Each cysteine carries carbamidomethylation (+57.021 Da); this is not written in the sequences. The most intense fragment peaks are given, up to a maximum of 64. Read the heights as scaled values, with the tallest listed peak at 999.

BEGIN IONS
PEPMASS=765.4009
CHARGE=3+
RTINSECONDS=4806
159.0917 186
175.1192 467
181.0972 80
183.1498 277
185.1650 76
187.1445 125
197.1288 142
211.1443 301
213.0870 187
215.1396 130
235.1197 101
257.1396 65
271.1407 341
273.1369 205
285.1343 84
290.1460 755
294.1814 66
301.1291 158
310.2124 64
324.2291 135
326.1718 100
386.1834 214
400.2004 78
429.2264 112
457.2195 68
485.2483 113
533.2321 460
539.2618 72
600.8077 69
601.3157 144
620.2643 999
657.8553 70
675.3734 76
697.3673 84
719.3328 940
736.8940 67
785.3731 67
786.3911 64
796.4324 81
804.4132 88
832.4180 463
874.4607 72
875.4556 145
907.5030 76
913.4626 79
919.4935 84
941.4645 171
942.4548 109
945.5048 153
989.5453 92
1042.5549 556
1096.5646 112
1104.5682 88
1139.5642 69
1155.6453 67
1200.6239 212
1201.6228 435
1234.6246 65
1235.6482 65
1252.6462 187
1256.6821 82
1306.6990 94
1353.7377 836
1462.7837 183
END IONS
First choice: GVNWVTFHPTLPLIVSGADDR (confidence 0.99)
Calculated mass: 2293.1855 Da
Precursor mass error: -2.0 ppm
Explained intensity: 77%
Bonds covered: 13 of 20
Source protein: Coatomer subunit alpha (DPMN_160863, A0A9D4ENX9)
Location: 271-291
Residues whose order the peaks leave open: G1-N3, V5-H8, G17-D19
What each peak is: 159.0917 -> imm W; 175.1192 -> y1; 183.1498 -> internal-LP-CO; 187.1445 -> internal-TL-CO; 197.1288 -> internal-TL-H2O; 211.1443 -> internal-LP; 215.1396 -> internal-TL; 235.1197 -> internal-HP; 257.1396 -> internal-FH-CO; 271.1407 -> b3; 273.1369 -> internal-NW-CO; 285.1343 -> internal-FH; 290.1460 -> y2; 301.1291 -> internal-NW; 324.2291 -> internal-LPL; 386.1834 -> internal-TFH; 400.2004 -> internal-VNW; 429.2264 -> a4; 457.2195 -> b4; 485.2483 -> internal-VTFH; 533.2321 -> y5; 539.2618 -> b5-NH3; 620.2643 -> y6; 719.3328 -> y7; 736.8940 -> y14-H2O++; 786.3911 -> b7-H2O; 832.4180 -> y8; 913.4626 -> a8; 919.4935 -> y17++; 941.4645 -> b8; 945.5048 -> y9; 1042.5549 -> y10; 1139.5642 -> b10; 1155.6453 -> y11; 1252.6462 -> b11; 1256.6821 -> y12; 1353.7377 -> y13; 1462.7837 -> b13

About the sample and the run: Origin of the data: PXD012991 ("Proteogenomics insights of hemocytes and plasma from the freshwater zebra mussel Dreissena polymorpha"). Sampled organism(s): Dreissena polymorpha. Enzyme: trypsin. Spectra were acquired on Q Exactive.